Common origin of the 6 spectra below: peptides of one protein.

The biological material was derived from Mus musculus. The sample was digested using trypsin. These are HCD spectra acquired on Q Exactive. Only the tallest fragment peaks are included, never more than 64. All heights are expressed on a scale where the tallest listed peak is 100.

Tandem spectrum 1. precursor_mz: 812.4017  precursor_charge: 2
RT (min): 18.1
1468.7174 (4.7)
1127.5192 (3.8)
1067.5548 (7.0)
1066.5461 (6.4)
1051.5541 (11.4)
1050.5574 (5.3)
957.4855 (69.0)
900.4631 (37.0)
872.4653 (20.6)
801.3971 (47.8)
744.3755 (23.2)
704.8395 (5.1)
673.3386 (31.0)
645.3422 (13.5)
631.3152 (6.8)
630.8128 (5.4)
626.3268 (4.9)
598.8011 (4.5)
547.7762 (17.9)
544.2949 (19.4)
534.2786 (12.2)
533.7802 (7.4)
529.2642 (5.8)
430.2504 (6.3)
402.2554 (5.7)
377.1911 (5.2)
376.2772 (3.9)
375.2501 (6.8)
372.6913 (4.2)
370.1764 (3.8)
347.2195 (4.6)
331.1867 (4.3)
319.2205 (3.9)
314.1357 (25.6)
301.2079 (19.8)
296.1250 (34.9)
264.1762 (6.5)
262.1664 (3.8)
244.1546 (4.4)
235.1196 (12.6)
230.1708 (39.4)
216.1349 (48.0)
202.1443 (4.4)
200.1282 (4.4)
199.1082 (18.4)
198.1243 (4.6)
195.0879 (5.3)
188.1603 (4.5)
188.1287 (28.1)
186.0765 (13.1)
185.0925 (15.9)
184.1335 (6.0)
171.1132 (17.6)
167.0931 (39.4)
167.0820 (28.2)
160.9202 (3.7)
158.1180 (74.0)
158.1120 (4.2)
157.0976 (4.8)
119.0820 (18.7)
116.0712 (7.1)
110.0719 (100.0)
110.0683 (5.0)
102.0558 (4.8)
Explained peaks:
m/z 102.0558: y1-18
m/z 110.0719: imm. H
m/z 157.0976: internal GV
m/z 167.0820: internal PS-18
m/z 167.0931: internal GH-28
m/z 185.0925: internal PS
m/z 195.0879: internal GH
m/z 199.1082: y2-18
m/z 230.1708: whole tag
m/z 235.1196: internal HP
m/z 296.1250: internal PSE-18
m/z 301.2079: b1
m/z 314.1357: internal PSE
m/z 402.2554: a2
m/z 430.2504: b2
m/z 544.2949: b3
m/z 547.7762: b9(2+)
m/z 630.8128: b11-18(2+)
m/z 631.3152: b11-18(2+) M+1
m/z 645.3422: a4
m/z 673.3386: b4
m/z 744.3755: b5
m/z 801.3971: b6
m/z 872.4653: a7
m/z 900.4631: b7
m/z 957.4855: b8
Sequence: (tmt)-AENEAGVGHPSEPT
Estimated probability: 90%

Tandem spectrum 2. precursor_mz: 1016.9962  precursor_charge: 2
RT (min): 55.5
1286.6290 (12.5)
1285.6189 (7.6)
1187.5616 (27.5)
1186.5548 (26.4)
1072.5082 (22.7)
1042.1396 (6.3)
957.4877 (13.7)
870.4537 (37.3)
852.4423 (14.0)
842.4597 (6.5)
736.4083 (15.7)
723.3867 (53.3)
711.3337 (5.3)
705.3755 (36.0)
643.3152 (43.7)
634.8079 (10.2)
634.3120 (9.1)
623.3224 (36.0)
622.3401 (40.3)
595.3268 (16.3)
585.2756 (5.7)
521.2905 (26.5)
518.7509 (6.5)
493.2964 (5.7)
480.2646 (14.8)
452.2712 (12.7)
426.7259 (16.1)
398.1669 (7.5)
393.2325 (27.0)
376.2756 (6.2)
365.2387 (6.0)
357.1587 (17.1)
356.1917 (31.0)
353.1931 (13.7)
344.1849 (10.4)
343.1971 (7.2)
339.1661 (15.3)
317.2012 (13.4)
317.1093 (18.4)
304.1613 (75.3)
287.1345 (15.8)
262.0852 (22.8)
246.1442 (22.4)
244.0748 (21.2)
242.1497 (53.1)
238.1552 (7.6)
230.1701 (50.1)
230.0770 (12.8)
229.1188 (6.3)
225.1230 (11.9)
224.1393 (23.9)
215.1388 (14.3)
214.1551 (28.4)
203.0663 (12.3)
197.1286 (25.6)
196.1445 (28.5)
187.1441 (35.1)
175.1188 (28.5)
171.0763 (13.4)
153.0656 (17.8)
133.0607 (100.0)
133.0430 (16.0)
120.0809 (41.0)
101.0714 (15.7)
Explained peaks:
m/z 101.0714: imm. Q
m/z 120.0809: imm. F
m/z 133.0430: imm. C(cam)
m/z 133.0607: y1
m/z 229.1188: y2-17
m/z 230.1701: whole tag
m/z 246.1442: y2
m/z 317.1093: internal SDN
m/z 343.1971: internal TLQ
m/z 356.1917: y3-18
m/z 365.2387: a1
m/z 393.2325: b1
m/z 493.2964: a2
m/z 521.2905: b2
m/z 622.3401: b3
m/z 705.3755: b4-18
m/z 723.3867: b4
m/z 842.4597: a5
m/z 852.4423: b5-18
m/z 870.4537: b5
m/z 957.4877: b6
m/z 1072.5082: b7
m/z 1186.5548: b8
m/z 1187.5616: b8 M+1
m/z 1285.6189: b9
Sequence: (tmt)-YQTTFSDNVC(cam)TLQLN
Estimated probability: 99%

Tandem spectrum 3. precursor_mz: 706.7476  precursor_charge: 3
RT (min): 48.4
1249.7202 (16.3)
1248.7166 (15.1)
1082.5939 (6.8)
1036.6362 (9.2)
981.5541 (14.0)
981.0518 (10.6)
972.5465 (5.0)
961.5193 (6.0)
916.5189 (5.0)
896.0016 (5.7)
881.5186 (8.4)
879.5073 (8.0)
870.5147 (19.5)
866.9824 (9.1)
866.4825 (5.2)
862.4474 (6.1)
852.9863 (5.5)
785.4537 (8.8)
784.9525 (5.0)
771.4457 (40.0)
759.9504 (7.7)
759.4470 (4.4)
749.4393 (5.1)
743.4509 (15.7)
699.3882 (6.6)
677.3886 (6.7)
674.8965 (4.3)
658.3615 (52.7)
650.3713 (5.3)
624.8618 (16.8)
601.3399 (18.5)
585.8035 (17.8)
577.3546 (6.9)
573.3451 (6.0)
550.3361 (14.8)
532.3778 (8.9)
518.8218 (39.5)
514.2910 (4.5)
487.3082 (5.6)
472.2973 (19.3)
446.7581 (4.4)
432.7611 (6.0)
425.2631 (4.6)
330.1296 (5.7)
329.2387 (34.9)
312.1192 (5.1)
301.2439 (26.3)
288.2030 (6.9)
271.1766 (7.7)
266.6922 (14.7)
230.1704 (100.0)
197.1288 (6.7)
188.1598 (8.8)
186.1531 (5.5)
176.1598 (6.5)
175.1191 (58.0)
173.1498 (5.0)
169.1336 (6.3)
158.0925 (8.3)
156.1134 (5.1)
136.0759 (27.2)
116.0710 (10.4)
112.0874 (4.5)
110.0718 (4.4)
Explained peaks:
m/z 112.0874: imm. R-17
m/z 136.0759: imm. Y
m/z 158.0925: y1-17
m/z 169.1336: internal VP-28
m/z 175.1191: y1
m/z 197.1288: internal VP
m/z 230.1704: whole tag
m/z 271.1766: y2-17
m/z 288.2030: y2
m/z 301.2439: a1
m/z 312.1192: internal E(me)EG-18
m/z 329.2387: b1
m/z 330.1296: internal E(me)EG
m/z 472.2973: b2
m/z 487.3082: internal K(tmt)E
m/z 518.8218: y6(2+)
m/z 550.3361: y4
m/z 573.3451: a3
m/z 601.3399: b3
m/z 624.8618: y8(2+)
m/z 650.3713: internal K(tmt)EY
m/z 658.3615: b4
m/z 699.3882: internal PDK(tmt)E
m/z 743.4509: a5
m/z 749.4393: internal K(tmt)EYV
m/z 759.4470: y11(2+)
m/z 759.9504: y11(2+) M+1
m/z 771.4457: b5
m/z 784.9525: b10(2+)
m/z 785.4537: b10(2+) M+1
m/z 862.4474: internal PDK(tmt)EY
m/z 866.4825: b11(2+)
m/z 866.9824: b11(2+) M+1
m/z 870.5147: b6
m/z 961.5193: internal PDK(tmt)EYV
m/z 1036.6362: y6
m/z 1082.5939: b8
m/z 1248.7166: y8
m/z 1249.7202: y8 M+1
Sequence: (tmt)-VE(me)EGIVPDK(tmt)EYVLR
Estimated probability: 90%

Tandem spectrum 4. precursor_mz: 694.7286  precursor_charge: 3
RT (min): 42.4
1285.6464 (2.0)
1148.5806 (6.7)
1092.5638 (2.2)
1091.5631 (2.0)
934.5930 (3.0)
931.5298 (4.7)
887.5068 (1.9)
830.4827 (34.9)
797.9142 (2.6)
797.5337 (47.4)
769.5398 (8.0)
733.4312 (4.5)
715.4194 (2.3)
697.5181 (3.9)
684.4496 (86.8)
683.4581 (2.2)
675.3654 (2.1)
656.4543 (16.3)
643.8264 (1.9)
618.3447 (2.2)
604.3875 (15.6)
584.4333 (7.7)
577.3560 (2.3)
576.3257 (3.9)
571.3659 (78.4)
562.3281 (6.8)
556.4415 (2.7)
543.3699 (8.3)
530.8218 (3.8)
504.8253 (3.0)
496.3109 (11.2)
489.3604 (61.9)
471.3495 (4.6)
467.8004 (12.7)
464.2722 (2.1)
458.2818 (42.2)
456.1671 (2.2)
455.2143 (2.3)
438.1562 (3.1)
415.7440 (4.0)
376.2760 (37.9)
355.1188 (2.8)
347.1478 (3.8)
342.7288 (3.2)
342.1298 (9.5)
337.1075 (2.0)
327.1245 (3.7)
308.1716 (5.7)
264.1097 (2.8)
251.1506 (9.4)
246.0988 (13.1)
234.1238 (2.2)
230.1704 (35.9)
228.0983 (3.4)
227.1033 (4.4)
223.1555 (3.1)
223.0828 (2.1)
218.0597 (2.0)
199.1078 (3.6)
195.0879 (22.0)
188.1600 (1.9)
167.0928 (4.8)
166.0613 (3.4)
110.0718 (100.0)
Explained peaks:
m/z 110.0718: imm. H
m/z 167.0928: internal HG-28
m/z 195.0879: internal HG
m/z 199.1078: internal TP
m/z 218.0597: internal GC(cam)
m/z 223.1555: internal IH-28
m/z 227.1033: internal PE
m/z 230.1704: whole tag
m/z 251.1506: internal IH
m/z 308.1716: internal IHG
m/z 342.1298: internal PED
m/z 342.7288: b3(2+)
m/z 355.1188: internal HGC(cam)
m/z 376.2760: y1
m/z 415.7440: y5(2+)
m/z 455.2143: internal PEDI
m/z 456.1671: internal HGC(cam)T
m/z 458.2818: b1
m/z 467.8004: b5(2+)
m/z 471.3495: y2-18
m/z 489.3604: y2
m/z 496.3109: b6(2+)
m/z 543.3699: a2
m/z 571.3659: b2
m/z 576.3257: b7(2+)
m/z 604.3875: y3
m/z 656.4543: a3
m/z 684.4496: b3
m/z 715.4194: y4-18
m/z 733.4312: y4
m/z 769.5398: a4
m/z 797.5337: b4
m/z 830.4827: y5
m/z 931.5298: y6
m/z 934.5930: b5
m/z 1091.5631: y7
m/z 1092.5638: y7 M+1
m/z 1148.5806: y8
m/z 1285.6464: y9
Sequence: (tmt)-K(succ)LIIHGC(cam)TPEDIK(tmt)
Estimated probability: 90%

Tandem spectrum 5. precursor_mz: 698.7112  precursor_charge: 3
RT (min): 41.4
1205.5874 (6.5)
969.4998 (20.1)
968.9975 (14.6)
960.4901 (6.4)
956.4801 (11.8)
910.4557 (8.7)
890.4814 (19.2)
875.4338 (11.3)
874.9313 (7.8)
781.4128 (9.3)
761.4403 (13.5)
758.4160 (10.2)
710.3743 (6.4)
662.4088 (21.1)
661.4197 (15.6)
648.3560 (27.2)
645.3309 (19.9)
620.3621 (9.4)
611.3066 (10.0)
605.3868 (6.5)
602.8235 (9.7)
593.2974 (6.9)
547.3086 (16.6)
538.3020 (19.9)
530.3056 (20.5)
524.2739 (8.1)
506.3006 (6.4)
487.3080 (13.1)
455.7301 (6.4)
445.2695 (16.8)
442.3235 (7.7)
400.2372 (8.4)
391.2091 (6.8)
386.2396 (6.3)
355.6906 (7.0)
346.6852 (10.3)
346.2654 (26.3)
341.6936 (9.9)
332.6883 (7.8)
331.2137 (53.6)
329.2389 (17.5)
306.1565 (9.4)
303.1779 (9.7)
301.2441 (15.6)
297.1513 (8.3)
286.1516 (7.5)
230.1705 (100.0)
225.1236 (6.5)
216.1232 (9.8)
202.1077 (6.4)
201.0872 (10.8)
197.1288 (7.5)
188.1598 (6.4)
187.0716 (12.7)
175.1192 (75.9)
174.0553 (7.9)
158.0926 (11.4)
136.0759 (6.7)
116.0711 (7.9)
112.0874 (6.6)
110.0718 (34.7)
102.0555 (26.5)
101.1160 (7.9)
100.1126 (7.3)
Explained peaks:
m/z 102.0555: imm. E
m/z 112.0874: imm. R-17
m/z 158.0926: y1-17
m/z 175.1192: y1
m/z 230.1705: whole tag
m/z 286.1516: y2-18
m/z 301.2441: a1
m/z 329.2389: b1
m/z 331.2137: y3(2+)
m/z 445.2695: y5(2+)
m/z 538.3020: y7(2+)
m/z 547.3086: b2
m/z 602.8235: y8(2+)
m/z 620.3621: a3
m/z 648.3560: b3
m/z 661.4197: y3
m/z 761.4403: b4
m/z 874.9313: y12-17(2+)
m/z 875.4338: y12-17(2+) M+1
m/z 890.4814: b5
m/z 1205.5874: b8
Sequence: (tmt)-VW(diox)TIEEGELDK(tmt)ER
Estimated probability: 90%

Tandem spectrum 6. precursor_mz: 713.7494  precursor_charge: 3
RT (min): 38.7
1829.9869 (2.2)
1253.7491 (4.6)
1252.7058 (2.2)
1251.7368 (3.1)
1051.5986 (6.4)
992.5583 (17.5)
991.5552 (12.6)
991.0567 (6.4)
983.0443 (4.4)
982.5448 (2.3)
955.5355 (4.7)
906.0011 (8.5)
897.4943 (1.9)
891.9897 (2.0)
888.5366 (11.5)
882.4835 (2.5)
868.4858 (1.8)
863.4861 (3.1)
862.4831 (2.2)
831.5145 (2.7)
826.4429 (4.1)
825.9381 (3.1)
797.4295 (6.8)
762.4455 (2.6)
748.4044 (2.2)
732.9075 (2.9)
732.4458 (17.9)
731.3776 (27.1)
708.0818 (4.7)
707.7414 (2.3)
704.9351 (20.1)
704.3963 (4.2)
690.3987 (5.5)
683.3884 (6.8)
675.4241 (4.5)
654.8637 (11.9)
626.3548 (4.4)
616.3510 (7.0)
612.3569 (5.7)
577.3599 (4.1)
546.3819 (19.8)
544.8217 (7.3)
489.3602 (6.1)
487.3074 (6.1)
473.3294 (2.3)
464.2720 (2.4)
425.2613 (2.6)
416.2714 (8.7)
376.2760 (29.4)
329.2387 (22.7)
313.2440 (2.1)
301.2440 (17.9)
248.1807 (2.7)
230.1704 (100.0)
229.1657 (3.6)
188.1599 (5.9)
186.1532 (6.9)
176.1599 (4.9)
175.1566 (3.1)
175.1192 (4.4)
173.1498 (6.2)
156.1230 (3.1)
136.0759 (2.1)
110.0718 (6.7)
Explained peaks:
m/z 136.0759: imm. Y
m/z 230.1704: whole tag
m/z 301.2440: a1
m/z 329.2387: b1
m/z 376.2760: y1
m/z 416.2714: b2
m/z 487.3074: b3
m/z 489.3602: y2
m/z 544.8217: b6(2+)
m/z 546.3819: y3
m/z 616.3510: b4
m/z 626.3548: b7(2+)
m/z 654.8637: b8(2+)
m/z 675.4241: y4
m/z 704.3963: b9(2+)
m/z 704.9351: y9(2+)
m/z 707.7414: p-18(3+)
m/z 708.0818: p-18(3+) M+1
m/z 731.3776: b5
m/z 732.4458: y5
m/z 732.9075: b10(2+)
m/z 762.4455: y10(2+)
m/z 797.4295: b11(2+)
m/z 825.9381: b12(2+)
m/z 826.4429: b12(2+) M+1
m/z 831.5145: y6
m/z 862.4831: y12(2+)
m/z 882.4835: b13(2+)
m/z 888.5366: y7
m/z 897.4943: y13-17(2+)
m/z 906.0011: y13(2+)
m/z 1051.5986: y8
Sequence: (tmt)-VSAEN(deam)K(tmt)YGVGEGLK(tmt)
Estimated probability: 99%

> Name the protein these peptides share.
Titin (Ttn, A2ASS6).